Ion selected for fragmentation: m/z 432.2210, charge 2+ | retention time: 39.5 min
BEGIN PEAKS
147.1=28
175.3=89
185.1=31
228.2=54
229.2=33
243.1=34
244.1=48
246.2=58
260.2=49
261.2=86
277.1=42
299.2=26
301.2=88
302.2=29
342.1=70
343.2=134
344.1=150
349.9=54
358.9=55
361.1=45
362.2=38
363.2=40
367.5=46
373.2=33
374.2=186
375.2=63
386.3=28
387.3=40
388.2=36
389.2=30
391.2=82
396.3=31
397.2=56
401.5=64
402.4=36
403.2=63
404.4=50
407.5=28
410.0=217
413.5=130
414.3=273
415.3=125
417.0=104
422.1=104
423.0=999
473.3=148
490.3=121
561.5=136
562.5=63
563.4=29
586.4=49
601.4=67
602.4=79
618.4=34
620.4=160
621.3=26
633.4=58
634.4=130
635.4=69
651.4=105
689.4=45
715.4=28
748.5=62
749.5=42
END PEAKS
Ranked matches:
  GGEFVQAR [confident]
Elemental formula: C37H58N12O12
Monoisotopic mass: 862.4297 Da
Error: -2.6 ppm
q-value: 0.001
Assigned peaks:
423.0 p-H2O++
374.2 y3+
620.4 y5+
473.3 y4+
490.3 b5+
175.3 y1+
391.2 b4+
602.4 y5-H2O+
601.4 b6-NH3+
246.2 y2+
228.2 y2-H2O+
244.1 b3+
689.4 b7+
363.2 a4+
618.4 b6+
373.2 b4-H2O+
621.3 y5+ 13C

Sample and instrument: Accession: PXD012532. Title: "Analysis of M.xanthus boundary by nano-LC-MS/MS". The sample originates from Myxococcus xanthus DK 1622. Proteomics of Myxococcus xanthus colony boundaries formed between wild-type DK1622 and the incompatible immunity mutant ΔMXAN_0049 on agar plates. Cells from the boundary zone are compared with cells from non-boundary interaction zones (DK1622 against DK1622 and ΔMXAN_0049 against ΔMXAN_0049), with three biological replicates each. Recorded for this sample: strain: DK1622; material: colony cells from interaction zone; medium: CTT agar (1.5%); pairing: wild type with wild type (non-boundary); genotype: wild type. The proteins had been digested by trypsin. Spectra were acquired by CID fragmentation; the instrument was LTQ Orbitrap Velos. Fragment tolerance: 0.5 m/z.